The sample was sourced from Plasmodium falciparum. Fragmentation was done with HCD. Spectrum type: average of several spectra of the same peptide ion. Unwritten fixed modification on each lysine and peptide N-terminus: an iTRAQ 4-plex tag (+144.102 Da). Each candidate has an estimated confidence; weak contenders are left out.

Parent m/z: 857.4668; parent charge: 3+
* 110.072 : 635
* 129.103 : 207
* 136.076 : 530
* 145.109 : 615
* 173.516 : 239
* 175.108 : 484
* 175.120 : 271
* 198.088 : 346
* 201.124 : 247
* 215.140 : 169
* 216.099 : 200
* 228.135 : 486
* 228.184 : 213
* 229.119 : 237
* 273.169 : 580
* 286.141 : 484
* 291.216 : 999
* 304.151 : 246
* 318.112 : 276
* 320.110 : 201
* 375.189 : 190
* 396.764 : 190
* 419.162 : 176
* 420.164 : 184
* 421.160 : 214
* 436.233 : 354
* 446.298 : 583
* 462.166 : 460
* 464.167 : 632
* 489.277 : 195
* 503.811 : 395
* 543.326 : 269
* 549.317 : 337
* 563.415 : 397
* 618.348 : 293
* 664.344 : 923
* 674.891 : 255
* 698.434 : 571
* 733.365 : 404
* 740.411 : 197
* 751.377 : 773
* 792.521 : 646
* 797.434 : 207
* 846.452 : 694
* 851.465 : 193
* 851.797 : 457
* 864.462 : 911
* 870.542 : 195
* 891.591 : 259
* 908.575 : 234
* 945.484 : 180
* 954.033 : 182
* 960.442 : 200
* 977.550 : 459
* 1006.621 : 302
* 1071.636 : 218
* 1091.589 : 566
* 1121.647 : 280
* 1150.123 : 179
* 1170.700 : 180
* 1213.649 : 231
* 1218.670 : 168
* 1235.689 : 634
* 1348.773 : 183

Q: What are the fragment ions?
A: y1 +K 291.216, y2 +K 563.415, y4 +TQ 792.521, y4(2+) 396.764, y5 +V 891.591, y5(2+) 446.298, y6 +D 1006.621, y6(2+) 503.811, y7 +D 1121.647, y8 +N 1235.689, y8(2+) 618.348, y9 +I 1348.773, y9(2+) 674.891, y10(2+) +M 740.411, y11(2+) +N 797.434, y14(2+) +SLI 954.033, b1 +Q 273.169, b2 +Y 436.233, b3 +L 549.317, b4 +D 664.344, b5 +S 751.377, b6 +L 864.462, b7 +I 977.550, b8 +N 1091.589, y8-NH3 1218.670, b5-H2O 733.365, b6-H2O 846.452, prec-H2O(3+) 851.465, prec-NH3(3+) 851.797, internal SL 201.124, internal IN 228.135, internal LD 229.119, Imm-Y 136.076, intact tag 145.109

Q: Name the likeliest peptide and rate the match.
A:
  QYLDSLINMINDDVTQKK (secure)

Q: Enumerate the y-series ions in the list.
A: y1, y2, y4, y5, y6, y7, y8, y9, y10, y11 and y14.

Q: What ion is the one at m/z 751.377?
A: m/z 751.377 is due to b5, that is, the first 5 residues (QYLDS), charge 1+.

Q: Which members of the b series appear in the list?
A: b1, b2, b3, b4, b5, b6, b7 and b8.